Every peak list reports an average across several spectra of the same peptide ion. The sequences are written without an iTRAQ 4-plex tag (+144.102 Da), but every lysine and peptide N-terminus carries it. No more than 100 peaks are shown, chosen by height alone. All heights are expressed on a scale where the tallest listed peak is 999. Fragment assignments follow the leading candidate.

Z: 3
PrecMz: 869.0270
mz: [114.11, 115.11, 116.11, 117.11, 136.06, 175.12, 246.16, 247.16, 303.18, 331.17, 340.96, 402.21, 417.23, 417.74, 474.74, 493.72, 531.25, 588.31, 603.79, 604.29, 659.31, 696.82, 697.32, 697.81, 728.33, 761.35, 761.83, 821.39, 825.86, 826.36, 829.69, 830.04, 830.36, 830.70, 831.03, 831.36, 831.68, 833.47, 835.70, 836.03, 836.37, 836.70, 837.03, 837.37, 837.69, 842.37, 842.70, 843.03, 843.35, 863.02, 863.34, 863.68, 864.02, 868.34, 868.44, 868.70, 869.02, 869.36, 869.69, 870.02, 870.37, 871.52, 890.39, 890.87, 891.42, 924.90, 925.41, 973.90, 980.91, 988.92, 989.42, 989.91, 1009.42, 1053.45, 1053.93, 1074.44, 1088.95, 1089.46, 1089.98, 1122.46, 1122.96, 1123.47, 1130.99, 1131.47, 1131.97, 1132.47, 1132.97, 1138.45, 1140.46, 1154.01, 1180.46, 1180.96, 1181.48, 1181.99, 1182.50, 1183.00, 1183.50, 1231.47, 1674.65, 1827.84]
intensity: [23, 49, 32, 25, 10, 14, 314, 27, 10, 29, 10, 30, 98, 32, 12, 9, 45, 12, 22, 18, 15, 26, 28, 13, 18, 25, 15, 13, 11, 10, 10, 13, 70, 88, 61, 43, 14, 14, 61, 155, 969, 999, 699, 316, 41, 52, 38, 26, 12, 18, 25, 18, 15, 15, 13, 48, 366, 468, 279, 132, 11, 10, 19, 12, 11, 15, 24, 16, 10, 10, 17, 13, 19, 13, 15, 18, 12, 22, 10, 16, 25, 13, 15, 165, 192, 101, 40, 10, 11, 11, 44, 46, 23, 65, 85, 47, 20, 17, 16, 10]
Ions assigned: [(175.12, "y1"), (246.16, "y2"), (833.47, "y6"), (417.23, "y6^2"), (474.74, "y7^2"), (603.79, "y9^2"), (696.82, "y11^2"), (761.35, "y12^2"), (825.86, "y13^2"), (890.39, "y14^2"), (973.90, "y15^2"), (331.17, "b2"), (402.21, "b3"), (531.25, "b4"), (659.31, "b5"), (1122.96, "b17^2"), (1180.46, "b18^2"), (924.90, "y15-98^2"), (988.92, "y16-98^2"), (1053.45, "y17-98^2"), (1088.95, "y18-98^2"), (728.33, "b6-98"), (1674.65, "b14-98"), (1009.42, "b16-98^2"), (1131.47, "b18-98^2"), (303.18, "a2"), (836.37, "p-98^3"), (863.02, "p-18^3"), (863.34, "p-17^3"), (869.02, "p^3"), (588.31, "internal EDKA"), (114.11, "reporter ion"), (115.11, "reporter ion"), (116.11, "reporter ion"), (117.11, "reporter ion"), (247.16, "y2 13C"), (417.74, "y6^2 13C"), (604.29, "y9^2 13C"), (697.32, "y11^2 13C"), (697.81, "y11^2 13C2"), (826.36, "y13^2 13C"), (836.70, "p-98^3 13C"), (837.03, "p-98^3 13C2"), (837.37, "p-98^3 13C3"), (863.68, "p-17^3 13C"), (864.02, "p-17^3 13C2"), (869.36, "p^3 13C"), (869.69, "p^3 13C2"), (870.02, "p^3 13C3"), (925.41, "y15-98^2 13C"), (989.42, "y16-98^2 13C"), (989.91, "y16-98^2 13C2"), (1089.46, "y18-98^2 13C"), (1123.47, "b17^2 13C"), (1131.97, "b18-98^2 13C"), (1132.47, "b18-98^2 13C2"), (1132.97, "b18-98^2 13C3"), (1180.96, "b18^2 13C"), (1181.48, "b18^2 13C2")]
Top hit: GEAEQS[+79.9663]EEEGEEEDKAEDAR - confident, 99%
Molecular formula: C94[13C]6H158N27[15N]2O50P
Theoretical neutral mass: 2604.0592 Da
Bonds covered: 14 of 19
Protein: Microtubule-associated protein 1B (Map1b, P14873)
Protein positions: 1008-1027

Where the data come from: The specimen is from Mus musculus. The spectra were recorded with HCD fragmentation.